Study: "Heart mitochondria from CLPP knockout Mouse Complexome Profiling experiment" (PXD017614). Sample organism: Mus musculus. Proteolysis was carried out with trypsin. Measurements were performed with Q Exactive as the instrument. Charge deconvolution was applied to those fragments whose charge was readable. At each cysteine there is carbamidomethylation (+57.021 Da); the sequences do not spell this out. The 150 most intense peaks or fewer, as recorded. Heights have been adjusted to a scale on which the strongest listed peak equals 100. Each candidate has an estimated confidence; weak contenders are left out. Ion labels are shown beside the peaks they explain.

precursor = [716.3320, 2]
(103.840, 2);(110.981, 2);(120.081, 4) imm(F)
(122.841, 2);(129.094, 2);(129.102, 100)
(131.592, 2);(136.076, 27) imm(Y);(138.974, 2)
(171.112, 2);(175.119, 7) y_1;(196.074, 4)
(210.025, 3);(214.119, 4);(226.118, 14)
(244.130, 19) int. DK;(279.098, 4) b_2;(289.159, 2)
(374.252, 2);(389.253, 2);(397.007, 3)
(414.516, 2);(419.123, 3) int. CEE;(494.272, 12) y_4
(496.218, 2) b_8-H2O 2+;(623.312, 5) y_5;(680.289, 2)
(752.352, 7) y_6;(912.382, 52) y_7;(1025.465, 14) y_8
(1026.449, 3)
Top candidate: YDKICEEAFTR
Confidence in the match: high
Other candidates: n/a
Modifications: only the fixed ones
Formula: C62H94N16O21S
Monoisotopic mass: 1430.6500 Da
Precursor error: -0.4 ppm
Protein: 2-oxoglutarate dehydrogenase complex component E1 (Ogdh, Q60597)
Protein positions: 562-572
Order not fixed by the main ion series: Y1-D2, A8-T10